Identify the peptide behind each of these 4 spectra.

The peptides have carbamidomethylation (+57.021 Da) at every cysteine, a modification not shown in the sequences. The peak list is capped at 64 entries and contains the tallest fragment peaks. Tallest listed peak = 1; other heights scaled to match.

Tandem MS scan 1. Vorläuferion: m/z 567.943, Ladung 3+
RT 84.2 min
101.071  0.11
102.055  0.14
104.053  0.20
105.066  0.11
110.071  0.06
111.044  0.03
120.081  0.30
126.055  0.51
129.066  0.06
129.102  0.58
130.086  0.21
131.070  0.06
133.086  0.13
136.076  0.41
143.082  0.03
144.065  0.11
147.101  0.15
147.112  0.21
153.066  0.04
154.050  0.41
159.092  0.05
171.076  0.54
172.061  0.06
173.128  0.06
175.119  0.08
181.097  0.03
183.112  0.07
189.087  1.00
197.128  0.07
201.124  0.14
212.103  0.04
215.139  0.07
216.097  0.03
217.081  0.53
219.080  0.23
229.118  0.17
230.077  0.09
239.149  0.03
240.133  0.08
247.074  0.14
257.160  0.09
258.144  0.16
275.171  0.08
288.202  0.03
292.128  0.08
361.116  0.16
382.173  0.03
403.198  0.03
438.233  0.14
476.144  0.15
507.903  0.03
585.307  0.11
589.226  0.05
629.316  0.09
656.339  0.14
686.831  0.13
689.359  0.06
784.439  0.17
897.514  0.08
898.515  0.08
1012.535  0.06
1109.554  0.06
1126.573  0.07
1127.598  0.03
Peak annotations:
  101.07 immonium Q
  102.06 immonium E
  104.05 immonium M
  120.08 immonium F
  129.10 y1-H2O
  130.09 y1-NH3
  136.08 immonium Y
  147.11 y1
  189.09 a2
  201.12 int(ID-CO)
  217.08 b2
  219.08 int(DM-CO)
  229.12 int(ID)
  230.08 int(ND)
  247.07 int(DM)
  257.16 y2-H2O
  258.14 y2-NH3
  275.17 y2
  292.13 int(YQ)
  361.12 int(DMN)
  382.17 int(AFY)
  438.23 y3
  476.14 int(DMND)
  585.31 y4
  629.32 y10^2
  656.34 y5
  686.83 y11^2
  784.44 y6
  897.51 y7
  898.52 y7 M+1
  1012.54 y8
  1109.55 y9-NH3
  1126.57 y9
Putative IDs: {"SEIDMNDIKAFYQK": 0.99}
Modifications: none
Formula: C75H116N18O25S
Monoisotopic mass: 1700.8080 Da
Bonds covered: 12 of 13
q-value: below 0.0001
From protein: Annexin A1 (ANXA1, P04083)
Observed mass: 1700.807 Da
Order not fixed by the main ion series: S1-E2

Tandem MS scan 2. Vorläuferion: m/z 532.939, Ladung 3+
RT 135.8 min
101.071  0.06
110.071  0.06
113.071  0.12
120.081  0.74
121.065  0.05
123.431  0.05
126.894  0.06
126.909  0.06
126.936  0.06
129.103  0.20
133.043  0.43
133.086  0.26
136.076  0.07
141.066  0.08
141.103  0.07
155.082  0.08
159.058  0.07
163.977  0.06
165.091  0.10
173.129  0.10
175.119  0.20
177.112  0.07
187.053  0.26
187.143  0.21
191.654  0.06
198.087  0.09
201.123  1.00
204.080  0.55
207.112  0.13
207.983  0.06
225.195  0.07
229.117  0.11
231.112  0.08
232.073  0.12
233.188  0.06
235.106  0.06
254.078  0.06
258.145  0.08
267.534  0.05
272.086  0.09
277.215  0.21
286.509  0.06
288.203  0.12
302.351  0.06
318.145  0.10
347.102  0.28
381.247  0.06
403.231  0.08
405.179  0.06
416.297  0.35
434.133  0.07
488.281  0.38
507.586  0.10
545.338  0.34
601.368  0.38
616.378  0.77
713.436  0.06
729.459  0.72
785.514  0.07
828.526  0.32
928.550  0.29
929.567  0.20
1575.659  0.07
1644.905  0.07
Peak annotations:
  120.08 immonium F
  129.10 y1-H2O
  133.04 a1
  173.13 int(TV-CO)
  201.12 int(TV)
  204.08 a2
  207.11 int(SF-CO)
  232.07 b2
  235.11 int(SF)
  347.10 b3
  416.30 y3
  434.13 b4
  545.34 y4
  616.38 y5
  729.46 y6
  828.53 y7
  929.57 y8
Putative IDs: {"CADSSFTVLAELRK": 0.99}
Modifications: only the fixed ones
Formula: C68H113N19O23S
Monoisotopic mass: 1595.7977 Da
Bonds covered: 9 of 13
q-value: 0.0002
From protein: Mucin-5B (MUC5B, Q9HC84)
Observed mass: 1595.795 Da
Order not fixed by the main ion series: C1-A2, S5-F6, L12-K14

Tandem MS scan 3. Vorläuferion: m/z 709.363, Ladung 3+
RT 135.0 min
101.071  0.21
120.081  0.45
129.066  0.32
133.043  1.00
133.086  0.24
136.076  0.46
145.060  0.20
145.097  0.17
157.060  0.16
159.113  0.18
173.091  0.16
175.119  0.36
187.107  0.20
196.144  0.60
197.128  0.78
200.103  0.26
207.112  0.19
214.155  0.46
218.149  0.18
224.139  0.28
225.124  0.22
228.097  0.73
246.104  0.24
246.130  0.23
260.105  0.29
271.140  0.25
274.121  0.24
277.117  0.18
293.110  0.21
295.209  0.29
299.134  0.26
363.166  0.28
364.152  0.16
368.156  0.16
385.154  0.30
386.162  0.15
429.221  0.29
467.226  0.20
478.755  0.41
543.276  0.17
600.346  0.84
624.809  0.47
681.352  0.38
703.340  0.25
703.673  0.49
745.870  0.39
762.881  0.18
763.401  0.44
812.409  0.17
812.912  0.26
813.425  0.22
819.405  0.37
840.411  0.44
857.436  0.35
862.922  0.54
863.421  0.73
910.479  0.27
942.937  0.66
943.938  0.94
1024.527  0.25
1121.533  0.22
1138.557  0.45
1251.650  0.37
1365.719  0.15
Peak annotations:
  120.08 immonium F
  133.04 immonium C(cam)
  136.08 immonium Y
  145.06 b2
  218.15 y2
  228.10 b3-H2O
  246.10 b3
  299.13 b4-H2O
  386.16 b5-H2O
  600.35 y5
  703.67 parent-NH3^3
  762.88 y12^2
  763.40 y6
  812.41 y13^2
  812.91 y13^2 M+1
  910.48 y7
  1024.53 y8
  1121.53 y9-NH3
  1138.56 y9
  1251.65 y10
Putative IDs: {"SGTASVVCLLNNFYPREAK": 0.99}
Modifications: only the fixed ones
Formula: C93H148N26O29S
Monoisotopic mass: 2125.0626 Da
Bonds covered: 11 of 18
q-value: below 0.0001
Observed mass: 2125.067 Da
Order not fixed by the main ion series: S1-G2, A4-V6, C8-L9, P15-E17, A18-K19

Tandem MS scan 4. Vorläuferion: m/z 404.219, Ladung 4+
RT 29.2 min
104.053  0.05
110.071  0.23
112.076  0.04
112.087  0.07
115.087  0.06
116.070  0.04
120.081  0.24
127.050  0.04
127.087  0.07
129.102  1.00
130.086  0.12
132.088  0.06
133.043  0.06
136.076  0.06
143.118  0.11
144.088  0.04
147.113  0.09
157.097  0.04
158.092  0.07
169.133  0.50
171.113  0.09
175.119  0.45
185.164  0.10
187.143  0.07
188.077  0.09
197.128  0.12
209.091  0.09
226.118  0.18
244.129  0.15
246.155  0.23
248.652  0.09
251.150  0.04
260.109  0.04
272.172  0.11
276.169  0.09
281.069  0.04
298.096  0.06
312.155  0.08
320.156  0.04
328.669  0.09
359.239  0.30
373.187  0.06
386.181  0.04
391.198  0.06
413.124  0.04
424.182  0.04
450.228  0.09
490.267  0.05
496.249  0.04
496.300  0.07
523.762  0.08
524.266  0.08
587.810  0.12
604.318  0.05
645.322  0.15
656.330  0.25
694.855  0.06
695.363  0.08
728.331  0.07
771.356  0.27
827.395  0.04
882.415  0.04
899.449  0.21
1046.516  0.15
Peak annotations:
  110.07 immonium H
  112.09 immonium R-NH3
  120.08 immonium F
  133.04 immonium C(cam)
  158.09 y1-NH3
  169.13 int(PV-CO)
  175.12 y1
  197.13 int(PV)
  244.13 int(DK)
  246.16 y2
  248.65 y4^2
  251.15 int(HL)
  276.17 int(KF)
  298.10 int(CH)
  312.16 int(PVD)
  320.16 y5-NH3^2
  328.67 y5^2
  359.24 y3
  386.18 y6^2
  391.20 int(DKF)
  413.12 int(DCH)
  450.23 y7^2
  490.27 int(VDKF)
  496.30 y4
  523.76 y8^2
  524.27 y8^2 M+1
  587.81 y9^2
  645.32 y10^2
  656.33 y5
  694.86 y11^2
  695.36 y11^2 M+1
  771.36 y6
  882.42 y7-NH3
  899.45 y7
  1046.52 y8
Putative IDs: {"KPVDKFKDCHLAR": 0.99}
Modifications: only the fixed ones
Formula: C71H116N22O19S
Monoisotopic mass: 1612.8508 Da
Bonds covered: 11 of 12
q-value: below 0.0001
From protein: Lactotransferrin (LTF, P02788)
Observed mass: 1612.847 Da
Order not fixed by the main ion series: K1-P2

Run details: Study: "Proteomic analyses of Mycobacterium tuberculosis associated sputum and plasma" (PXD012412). Species listed for the study: Mycobacterium tuberculosis and Homo sapiens. Peptides were produced with trypsin as the protease. Fragmentation: HCD; instrument: Q Exactive.